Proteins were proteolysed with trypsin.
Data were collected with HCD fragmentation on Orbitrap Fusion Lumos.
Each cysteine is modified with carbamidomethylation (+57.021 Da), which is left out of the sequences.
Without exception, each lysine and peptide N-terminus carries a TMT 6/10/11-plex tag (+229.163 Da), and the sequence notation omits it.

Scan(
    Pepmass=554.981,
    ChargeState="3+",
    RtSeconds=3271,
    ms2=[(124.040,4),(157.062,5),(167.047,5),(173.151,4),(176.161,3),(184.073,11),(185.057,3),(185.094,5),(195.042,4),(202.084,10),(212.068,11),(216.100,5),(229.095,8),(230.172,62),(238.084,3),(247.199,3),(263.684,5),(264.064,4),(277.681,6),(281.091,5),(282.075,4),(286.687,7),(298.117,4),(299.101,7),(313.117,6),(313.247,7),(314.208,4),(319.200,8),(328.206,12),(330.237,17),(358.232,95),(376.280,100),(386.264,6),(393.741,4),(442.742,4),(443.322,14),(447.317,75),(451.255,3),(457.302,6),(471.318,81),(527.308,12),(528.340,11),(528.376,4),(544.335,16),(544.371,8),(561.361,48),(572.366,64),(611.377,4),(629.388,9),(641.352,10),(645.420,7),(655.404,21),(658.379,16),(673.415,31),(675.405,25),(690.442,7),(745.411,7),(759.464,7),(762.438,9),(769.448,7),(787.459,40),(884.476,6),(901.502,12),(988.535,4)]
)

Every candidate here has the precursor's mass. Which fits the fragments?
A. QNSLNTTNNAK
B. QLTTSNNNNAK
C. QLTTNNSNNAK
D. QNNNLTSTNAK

Option C. b and y ion matches: 6 for A, 9 for B, 12 for C and 4 for D.

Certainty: high, 99%
Peak assignments: internal NS-H2O = 184.073 | internal NS = 202.084 | internal TN = 216.100 | internal NN = 229.095 | intact tag = 230.172 | a1 = 330.237 | b1 = 358.232 | y1 = 376.280 | a2 = 443.322 | y2 = 447.317 | b2 = 471.318 | y3-NH3 = 544.335 | a3 = 544.371 | y3 = 561.361 | b3 = 572.366 | a4 = 645.420 | b4-H2O = 655.404 | y4-NH3 = 658.379 | b4 = 673.415 | y4 = 675.405 | y5-NH3 = 745.411 | a5 = 759.464 | y5 = 762.438 | b5-H2O = 769.448 | b5 = 787.459 | b6-NH3 = 884.476 | b6 = 901.502 | b7 = 988.535